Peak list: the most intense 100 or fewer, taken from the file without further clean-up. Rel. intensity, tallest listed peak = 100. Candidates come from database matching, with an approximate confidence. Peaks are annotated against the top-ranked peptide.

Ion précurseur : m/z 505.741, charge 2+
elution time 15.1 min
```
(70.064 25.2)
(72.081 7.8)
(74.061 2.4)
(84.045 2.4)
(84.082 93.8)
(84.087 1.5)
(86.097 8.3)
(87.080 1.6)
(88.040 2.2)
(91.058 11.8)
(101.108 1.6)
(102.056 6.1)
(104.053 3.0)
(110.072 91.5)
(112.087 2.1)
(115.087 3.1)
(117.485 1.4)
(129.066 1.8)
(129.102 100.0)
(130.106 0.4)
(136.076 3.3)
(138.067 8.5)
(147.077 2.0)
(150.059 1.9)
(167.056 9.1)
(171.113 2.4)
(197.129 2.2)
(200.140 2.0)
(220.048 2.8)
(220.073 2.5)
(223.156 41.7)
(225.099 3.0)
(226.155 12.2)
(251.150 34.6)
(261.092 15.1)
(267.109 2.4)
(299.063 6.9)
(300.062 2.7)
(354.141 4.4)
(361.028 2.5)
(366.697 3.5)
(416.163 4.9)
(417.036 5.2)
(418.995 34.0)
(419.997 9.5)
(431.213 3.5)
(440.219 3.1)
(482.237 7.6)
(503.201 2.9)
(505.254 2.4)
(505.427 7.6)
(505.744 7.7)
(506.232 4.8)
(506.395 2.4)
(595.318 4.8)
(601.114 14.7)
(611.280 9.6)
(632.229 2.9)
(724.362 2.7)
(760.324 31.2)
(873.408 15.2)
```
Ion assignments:
150.06,y1 +M
416.16,y3 +HE
503.20,y4 +S
632.23,y5 +E
760.32,y6 +K
873.41,y7 +L
251.15,b2 +HL
595.32,b5 +KES
366.70,b6(2+) +H
431.21,b7(2+) +E
261.09,y2-18
223.16,a2
354.14,internal-ESH
482.24,internal-KESH
84.05,Imm-E-18
84.08,Imm-K-17
86.10,Imm-L/I
101.11,Imm-K
102.06,Imm-E
104.05,Imm-M
110.07,Imm-H
Leading candidate: HLKESHEM, 99%
Mods: none; Formula: C42H67N13O14S; Backbone bonds with an ion: 7 of 7; Protein match: Sperm-associated antigen 5 (SPAG5, Q96R06); Position in protein: 486-493; Protein's organism: Homo sapiens; Measured neutral mass: 1009.467 Da

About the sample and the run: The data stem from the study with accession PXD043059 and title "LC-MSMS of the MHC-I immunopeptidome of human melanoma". The sample derives from Homo sapiens. Recorded for this sample: extract: MHC class I immunoprecipitated peptides. Prep note: protease digestion skipped. Instrument of acquisition: orbitrap.